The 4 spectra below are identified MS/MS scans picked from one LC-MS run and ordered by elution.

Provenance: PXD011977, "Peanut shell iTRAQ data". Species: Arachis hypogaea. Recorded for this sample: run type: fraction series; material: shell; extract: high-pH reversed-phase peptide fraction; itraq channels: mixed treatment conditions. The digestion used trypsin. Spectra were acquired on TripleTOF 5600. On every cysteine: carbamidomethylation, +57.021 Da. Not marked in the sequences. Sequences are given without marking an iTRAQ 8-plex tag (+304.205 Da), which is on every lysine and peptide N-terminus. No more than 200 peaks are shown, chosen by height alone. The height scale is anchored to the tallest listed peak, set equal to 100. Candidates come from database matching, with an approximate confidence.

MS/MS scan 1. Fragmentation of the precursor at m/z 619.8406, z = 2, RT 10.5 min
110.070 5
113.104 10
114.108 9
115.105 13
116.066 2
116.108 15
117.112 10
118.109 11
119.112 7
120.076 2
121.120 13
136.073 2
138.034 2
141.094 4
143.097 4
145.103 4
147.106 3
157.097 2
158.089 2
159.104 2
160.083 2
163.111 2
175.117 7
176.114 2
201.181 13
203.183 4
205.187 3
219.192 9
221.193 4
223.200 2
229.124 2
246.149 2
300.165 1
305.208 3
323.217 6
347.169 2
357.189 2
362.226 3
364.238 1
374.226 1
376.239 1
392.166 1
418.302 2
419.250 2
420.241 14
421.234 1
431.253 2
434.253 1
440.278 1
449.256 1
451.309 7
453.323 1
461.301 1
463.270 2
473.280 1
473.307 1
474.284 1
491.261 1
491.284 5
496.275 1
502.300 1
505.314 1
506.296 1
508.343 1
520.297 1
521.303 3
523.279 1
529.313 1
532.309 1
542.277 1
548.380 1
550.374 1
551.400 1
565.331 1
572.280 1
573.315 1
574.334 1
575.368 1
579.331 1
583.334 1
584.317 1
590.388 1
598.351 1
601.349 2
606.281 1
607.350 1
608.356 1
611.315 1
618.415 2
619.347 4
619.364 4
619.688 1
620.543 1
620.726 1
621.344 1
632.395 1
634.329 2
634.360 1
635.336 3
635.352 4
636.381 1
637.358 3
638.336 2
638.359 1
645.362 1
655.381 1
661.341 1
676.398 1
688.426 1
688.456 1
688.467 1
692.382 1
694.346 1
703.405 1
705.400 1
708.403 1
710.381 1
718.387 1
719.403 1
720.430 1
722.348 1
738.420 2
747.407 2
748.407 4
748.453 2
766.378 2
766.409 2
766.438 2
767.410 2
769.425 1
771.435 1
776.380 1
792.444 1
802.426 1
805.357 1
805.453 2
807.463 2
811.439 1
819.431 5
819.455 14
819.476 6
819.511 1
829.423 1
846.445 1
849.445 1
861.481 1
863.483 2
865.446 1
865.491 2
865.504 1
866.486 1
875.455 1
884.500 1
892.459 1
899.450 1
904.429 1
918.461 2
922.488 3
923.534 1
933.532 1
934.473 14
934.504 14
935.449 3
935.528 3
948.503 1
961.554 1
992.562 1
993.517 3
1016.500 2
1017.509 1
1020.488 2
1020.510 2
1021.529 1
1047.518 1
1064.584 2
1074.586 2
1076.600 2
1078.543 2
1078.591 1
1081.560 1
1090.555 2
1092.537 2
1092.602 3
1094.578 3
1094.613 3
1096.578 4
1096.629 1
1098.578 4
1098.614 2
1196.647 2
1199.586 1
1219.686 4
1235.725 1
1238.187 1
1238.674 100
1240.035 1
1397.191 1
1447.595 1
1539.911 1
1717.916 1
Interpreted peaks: 113.104 [tag reporter] | 114.108 [tag reporter] | 115.105 [tag reporter] | 116.108 [tag reporter] | 117.112 [tag reporter] | 118.109 [tag reporter] | 119.112 [tag reporter] | 121.120 [tag reporter] | 175.117 [y1] | 300.165 [y3-NH3] | 357.189 [y4-NH3] | 420.241 [b1] | 473.280 [y5] | 491.284 [b2] | 584.317 [y6-NH3] | 601.349 [y6] | 638.336 [b3] | 748.407 [y7] | 766.409 [b4] | 802.426 [y8-NH3] | 819.455 [y8] | 922.488 [b6] | 993.517 [b7] | 1064.584 [b8] | 1238.674 [precursor]
Call: DAFQVGAAR
Posterior probability: 90%
Other possibilities: none close
Modified residues: only the fixed ones | Mass error: -4.5 ppm | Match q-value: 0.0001 | Organism: Arachis hypogaea

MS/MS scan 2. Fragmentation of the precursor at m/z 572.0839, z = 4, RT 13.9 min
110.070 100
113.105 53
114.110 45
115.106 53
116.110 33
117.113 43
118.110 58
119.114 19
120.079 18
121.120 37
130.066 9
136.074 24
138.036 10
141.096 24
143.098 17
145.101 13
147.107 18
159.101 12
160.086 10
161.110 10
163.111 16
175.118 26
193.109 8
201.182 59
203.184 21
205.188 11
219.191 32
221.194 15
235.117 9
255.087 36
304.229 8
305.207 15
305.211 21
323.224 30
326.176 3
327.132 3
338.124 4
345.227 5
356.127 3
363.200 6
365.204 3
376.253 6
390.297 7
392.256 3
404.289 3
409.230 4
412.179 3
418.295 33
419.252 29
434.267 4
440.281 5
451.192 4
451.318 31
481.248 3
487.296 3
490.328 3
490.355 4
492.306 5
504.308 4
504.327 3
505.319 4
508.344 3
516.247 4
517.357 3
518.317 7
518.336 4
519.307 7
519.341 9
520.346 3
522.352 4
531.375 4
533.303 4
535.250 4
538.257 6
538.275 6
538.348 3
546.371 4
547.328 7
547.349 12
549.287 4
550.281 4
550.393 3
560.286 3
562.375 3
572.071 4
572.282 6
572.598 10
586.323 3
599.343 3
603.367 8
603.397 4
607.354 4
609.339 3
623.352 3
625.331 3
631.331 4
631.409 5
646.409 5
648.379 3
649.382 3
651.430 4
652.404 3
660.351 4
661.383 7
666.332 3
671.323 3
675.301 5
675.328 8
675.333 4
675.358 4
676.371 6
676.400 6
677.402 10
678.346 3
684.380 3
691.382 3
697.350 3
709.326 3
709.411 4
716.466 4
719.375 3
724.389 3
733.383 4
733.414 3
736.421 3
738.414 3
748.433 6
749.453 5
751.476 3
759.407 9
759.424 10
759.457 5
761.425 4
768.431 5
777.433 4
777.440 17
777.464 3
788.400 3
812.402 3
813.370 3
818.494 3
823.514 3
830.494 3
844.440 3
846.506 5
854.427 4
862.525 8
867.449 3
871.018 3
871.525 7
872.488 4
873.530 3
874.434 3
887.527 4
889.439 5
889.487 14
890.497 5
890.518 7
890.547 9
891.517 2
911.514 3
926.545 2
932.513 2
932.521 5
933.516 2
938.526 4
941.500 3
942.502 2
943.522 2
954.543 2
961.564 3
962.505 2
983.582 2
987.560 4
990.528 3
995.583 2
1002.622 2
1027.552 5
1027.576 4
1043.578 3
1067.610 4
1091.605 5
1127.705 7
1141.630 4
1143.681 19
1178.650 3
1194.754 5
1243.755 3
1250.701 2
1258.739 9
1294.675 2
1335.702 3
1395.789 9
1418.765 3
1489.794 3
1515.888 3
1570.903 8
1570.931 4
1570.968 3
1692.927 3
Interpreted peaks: 110.070 [immonium H] | 113.105 [tag reporter] | 114.110 [tag reporter] | 115.106 [tag reporter] | 116.110 [tag reporter] | 117.113 [tag reporter] | 118.110 [tag reporter] | 119.114 [tag reporter] | 121.120 [tag reporter] | 305.211 [tag ion] | 390.297 [a1] | 418.295 [b1] | 451.318 [y1] | 519.341 [a2] | 520.346 [a2 13C] | 547.349 [b2] | 623.352 [y11^3+] | 648.379 [a3] | 676.371 [b3] | 759.424 [b4-H2O] | 777.440 [b4] | 872.488 [b5-H2O] | 890.518 [b5] | 891.517 [b5 13C] | 1027.576 [b6] | 1258.739 [y6] | 1395.789 [y7]
Call: IEETLHM[+15.9949]GGNKK
Posterior probability: 98%
Other possibilities: none close
Modified residues: oxidation on M7 | Mass error: +3.8 ppm | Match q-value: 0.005 | Organism: Arachis hypogaea

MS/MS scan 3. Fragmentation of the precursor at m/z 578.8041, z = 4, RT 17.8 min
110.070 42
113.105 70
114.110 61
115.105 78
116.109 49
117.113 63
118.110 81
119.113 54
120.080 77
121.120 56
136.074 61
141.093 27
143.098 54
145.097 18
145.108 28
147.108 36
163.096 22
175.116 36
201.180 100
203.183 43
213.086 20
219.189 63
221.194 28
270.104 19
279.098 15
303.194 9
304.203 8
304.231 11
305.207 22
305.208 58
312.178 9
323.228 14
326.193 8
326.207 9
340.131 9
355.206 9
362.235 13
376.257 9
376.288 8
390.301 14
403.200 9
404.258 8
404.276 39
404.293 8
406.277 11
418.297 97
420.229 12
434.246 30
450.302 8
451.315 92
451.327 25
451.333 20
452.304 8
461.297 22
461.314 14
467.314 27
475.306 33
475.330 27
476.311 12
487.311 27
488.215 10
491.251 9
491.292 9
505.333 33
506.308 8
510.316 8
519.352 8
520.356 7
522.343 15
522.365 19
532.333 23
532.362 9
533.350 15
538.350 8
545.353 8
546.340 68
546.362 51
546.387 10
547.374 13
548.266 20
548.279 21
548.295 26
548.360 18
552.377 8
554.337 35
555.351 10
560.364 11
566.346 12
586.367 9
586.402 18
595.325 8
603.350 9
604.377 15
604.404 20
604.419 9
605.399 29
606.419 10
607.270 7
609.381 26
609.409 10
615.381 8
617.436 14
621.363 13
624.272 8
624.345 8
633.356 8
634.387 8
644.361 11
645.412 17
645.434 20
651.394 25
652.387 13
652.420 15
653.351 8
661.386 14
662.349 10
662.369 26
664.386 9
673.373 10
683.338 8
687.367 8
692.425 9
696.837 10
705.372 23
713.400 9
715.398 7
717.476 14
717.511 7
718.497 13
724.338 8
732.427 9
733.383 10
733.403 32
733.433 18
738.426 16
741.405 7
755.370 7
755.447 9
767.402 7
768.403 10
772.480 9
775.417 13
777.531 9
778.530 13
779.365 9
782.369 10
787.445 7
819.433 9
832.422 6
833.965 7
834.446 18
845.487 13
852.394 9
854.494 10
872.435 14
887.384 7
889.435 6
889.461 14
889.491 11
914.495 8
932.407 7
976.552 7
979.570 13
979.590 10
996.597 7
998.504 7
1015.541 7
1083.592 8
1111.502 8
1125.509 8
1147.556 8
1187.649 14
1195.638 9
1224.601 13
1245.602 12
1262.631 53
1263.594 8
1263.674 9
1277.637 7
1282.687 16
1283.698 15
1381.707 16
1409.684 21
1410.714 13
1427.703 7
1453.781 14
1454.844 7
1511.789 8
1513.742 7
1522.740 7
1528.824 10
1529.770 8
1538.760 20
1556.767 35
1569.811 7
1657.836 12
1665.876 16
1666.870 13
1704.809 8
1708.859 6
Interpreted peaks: 113.105 [tag reporter] | 114.110 [tag reporter] | 115.105 [tag reporter] | 116.109 [tag reporter] | 117.113 [tag reporter] | 118.110 [tag reporter] | 119.113 [tag reporter] | 121.120 [tag reporter] | 305.208 [tag ion] | 390.301 [a1] | 418.297 [b1] | 451.315 [y1] | 505.333 [y2-NH3] | 522.343 [y2] | 532.333 [b2] | 609.381 [y3] | 696.837 [b9-NH3^2+] | 775.417 [b4] | 852.394 [b11^2+] | 887.384 [b12-NH3^2+] | 1147.556 [y7-H2O] | 1245.602 [b8-NH3] | 1262.631 [b8] | 1409.684 [b9] | 1538.760 [b10-H2O] | 1556.767 [b10]
Call: INQDTDRDFFM[+15.9949]SAK
Posterior probability: 99%
Other possibilities: none close
Modified residues: oxidation on M11 | Mass error: +6.3 ppm | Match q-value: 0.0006

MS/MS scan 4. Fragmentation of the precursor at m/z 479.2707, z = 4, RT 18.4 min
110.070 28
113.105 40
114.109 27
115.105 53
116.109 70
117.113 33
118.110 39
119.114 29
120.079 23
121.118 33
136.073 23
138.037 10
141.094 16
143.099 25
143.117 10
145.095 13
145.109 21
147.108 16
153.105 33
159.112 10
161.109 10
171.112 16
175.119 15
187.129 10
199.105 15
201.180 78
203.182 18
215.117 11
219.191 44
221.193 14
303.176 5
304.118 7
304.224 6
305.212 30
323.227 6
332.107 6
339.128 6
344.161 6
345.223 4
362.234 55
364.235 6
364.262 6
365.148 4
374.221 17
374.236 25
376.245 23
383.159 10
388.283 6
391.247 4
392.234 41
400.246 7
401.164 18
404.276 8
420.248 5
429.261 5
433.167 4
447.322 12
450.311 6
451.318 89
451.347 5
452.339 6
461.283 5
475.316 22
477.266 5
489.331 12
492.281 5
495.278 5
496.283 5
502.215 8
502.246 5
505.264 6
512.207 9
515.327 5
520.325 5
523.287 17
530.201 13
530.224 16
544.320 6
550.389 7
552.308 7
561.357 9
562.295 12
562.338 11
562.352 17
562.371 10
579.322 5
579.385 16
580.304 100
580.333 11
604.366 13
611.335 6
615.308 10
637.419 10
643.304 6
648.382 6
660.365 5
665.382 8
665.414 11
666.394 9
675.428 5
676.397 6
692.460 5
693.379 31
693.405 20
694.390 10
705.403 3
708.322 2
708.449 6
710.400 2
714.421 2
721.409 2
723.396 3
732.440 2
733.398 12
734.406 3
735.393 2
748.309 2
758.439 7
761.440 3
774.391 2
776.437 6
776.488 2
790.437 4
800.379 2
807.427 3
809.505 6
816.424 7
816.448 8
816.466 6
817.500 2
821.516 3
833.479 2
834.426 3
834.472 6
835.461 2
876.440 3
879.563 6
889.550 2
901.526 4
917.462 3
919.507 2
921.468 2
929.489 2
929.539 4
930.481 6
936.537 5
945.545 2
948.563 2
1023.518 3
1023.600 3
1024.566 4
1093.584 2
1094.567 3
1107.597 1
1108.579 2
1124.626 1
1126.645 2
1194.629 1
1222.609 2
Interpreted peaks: 113.105 [tag reporter] | 114.109 [tag reporter] | 115.105 [tag reporter] | 116.109 [tag reporter] | 117.113 [tag reporter] | 118.110 [tag reporter] | 119.114 [tag reporter] | 121.118 [tag reporter] | 305.212 [tag ion] | 332.107 [internal SDE] | 401.164 [internal PTSD] | 451.318 [y1] | 523.287 [b2] | 552.308 [a3] | 562.295 [b3-H2O] | 562.352 [y2-NH3] | 579.385 [y2] | 580.304 [b3] | 611.335 [y8^2+] | 675.428 [y3-NH3] | 692.460 [y3] | 693.379 [b4] | 790.437 [b5] | 821.516 [y4] | 919.507 [y5-NH3] | 936.537 [y5] | 1107.597 [y7-NH3] | 1124.626 [y7] | 1222.609 [b9]
Call: SMGLPTSDELQK
Posterior probability: 99%
Other possibilities: none close
Modified residues: only the fixed ones | Mass error: +7.7 ppm | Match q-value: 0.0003